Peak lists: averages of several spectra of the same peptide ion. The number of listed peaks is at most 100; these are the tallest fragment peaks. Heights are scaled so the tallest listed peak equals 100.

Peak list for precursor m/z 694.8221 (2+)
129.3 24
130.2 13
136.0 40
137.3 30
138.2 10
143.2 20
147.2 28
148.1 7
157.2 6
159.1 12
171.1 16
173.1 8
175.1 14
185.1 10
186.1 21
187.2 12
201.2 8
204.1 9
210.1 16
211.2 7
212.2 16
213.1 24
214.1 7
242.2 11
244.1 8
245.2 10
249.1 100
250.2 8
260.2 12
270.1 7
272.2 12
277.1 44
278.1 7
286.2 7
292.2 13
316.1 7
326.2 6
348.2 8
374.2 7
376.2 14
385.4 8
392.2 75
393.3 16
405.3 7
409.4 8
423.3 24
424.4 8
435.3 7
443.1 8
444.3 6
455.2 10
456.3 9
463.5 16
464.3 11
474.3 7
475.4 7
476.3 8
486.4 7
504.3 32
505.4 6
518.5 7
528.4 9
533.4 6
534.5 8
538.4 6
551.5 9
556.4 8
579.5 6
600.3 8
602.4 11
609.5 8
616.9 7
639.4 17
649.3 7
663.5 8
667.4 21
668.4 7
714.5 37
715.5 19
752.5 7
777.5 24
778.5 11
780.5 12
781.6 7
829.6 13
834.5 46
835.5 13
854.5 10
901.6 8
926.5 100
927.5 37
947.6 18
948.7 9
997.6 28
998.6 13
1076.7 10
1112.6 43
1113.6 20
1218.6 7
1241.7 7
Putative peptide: FEDAPDYQYLK (confidence 0.99)
Monoisotopic mass: 1387.6296 Da; Intensity explained: 45%; Backbone bonds with an ion: 10 of 10
What each peak is: Imm-Y (136.0), y1 (147.2), y2-H2O (242.2), a2 (249.1), y2 (260.2), b2 (277.1), b3-H2O (374.2), b3 (392.2), b3 M+1 (393.3), y3-H2O (405.3), y3 (423.3), y3 M+1 (424.4), a4 (435.3), y4-H2O (533.4), y4 (551.5), y5 (714.5), y5 M+1 (715.5), y6 (829.6), y7 (926.5), y7 M+1 (927.5), y8 (997.6), y8 M+1 (998.6), y9 (1112.6), y9 M+1 (1113.6), y10 (1241.7)

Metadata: Source organism: Zea mays. Fragmented by HCD. Fragment tolerance: 0.5 m/z.